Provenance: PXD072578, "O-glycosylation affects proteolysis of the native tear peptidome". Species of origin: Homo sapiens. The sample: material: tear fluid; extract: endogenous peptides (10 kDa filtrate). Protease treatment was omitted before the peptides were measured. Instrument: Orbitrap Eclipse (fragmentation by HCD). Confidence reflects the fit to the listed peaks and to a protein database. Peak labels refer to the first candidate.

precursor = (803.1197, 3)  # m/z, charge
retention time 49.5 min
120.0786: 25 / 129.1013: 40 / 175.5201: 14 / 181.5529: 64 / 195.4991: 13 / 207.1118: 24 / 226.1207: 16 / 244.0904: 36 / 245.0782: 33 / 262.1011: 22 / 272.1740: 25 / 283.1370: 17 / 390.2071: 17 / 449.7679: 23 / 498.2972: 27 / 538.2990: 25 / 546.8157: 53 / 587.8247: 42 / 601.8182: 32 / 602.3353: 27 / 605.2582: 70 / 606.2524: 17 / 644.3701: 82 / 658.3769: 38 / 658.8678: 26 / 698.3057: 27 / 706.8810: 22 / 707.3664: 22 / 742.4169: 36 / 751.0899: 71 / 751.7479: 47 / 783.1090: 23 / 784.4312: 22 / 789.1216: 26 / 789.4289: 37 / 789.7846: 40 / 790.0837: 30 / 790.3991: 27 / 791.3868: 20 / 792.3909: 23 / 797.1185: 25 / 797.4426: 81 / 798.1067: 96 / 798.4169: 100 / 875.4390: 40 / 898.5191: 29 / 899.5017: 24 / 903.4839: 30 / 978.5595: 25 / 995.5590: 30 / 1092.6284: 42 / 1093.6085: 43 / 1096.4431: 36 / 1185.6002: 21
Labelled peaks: b5 = 644.3701 | precursor-17(3+) = 797.4426 | y9(2+) = 546.8157 | y9 = 1092.6284 | b11(2+) = 658.3769 | b6-18 = 789.4289 | b10(2+) = 601.8182 | y8 = 995.5590 | b7-17 = 903.4839 | y7 = 898.5191 | b6-17 = 790.3991 | y8(2+) = 498.2972 | y11-17(2+) = 658.8678 | precursor-18(3+) = 797.1185 | Imm-F = 120.0786 | y2 = 272.1740 | y8-17 = 978.5595 | y9-17(2+) = 538.2990 | a2 = 207.1118 | y7(2+) = 449.7679 | b12(2+) = 706.8810 | y6-17 = 784.4312 | b10-17 = 1185.6002 | int PGQ = 283.1370
Rank 1: FSRRPYLPGQLPPPPLYRPR [very likely]
Precursor mass error: -2.7 ppm | Intensity explained: 41% | Order not fixed by the main ion series: F1-P5, Y6-Q10, P14-R18, P19-R20